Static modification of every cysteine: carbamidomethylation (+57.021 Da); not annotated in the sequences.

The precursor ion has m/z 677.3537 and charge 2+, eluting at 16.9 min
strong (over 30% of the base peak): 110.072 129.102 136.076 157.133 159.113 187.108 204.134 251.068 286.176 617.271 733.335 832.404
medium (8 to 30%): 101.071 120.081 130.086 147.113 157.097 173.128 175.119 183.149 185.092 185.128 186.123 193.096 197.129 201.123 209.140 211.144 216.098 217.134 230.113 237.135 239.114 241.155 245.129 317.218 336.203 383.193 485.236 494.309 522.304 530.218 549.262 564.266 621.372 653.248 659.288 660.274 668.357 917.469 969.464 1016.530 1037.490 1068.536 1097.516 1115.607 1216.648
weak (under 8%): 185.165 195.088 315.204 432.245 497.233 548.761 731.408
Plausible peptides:
  SVVVHVGEDDLGK [99%]
Intensity explained: 52% | Cleavages seen: 9 of 12 | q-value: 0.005 | Observed mass: 1352.693 Da | Residues whose order the peaks leave open: S1-V2, G7-D9
Peak labels:
immonium H 110.072
y1-H2O 129.102
y1-NH3 130.086
y1 147.113
internal VG 157.097
a2 159.113
y2-H2O 186.123
b2 187.108
y2 204.134
internal VH-CO 209.140
internal VH 237.135
b3 286.176
y3 317.218
internal VVH 336.203
y4 432.245
y9^2 485.236
a5 494.309
b5 522.304
b6 621.372
y6-NH3 659.288
y7 733.335
y8 832.404
y9 969.464
b10 1037.490
y10 1068.536

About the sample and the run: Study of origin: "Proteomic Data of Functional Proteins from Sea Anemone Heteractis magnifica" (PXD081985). Proteins of the sea anemone Heteractis magnifica tentacle and column were profiled by integrating transcriptome and shotgun proteomics to catalogue venom and functional protein families. This deposit holds tissue proteome runs; the tissues were compared descriptively. Sample conditions: organism: Heteractis magnifica; material: tentacle tissue. Proteolysis was carried out with trypsin. The peptide ions were fragmented by HCD; the mass spectrometer was Q Exactive.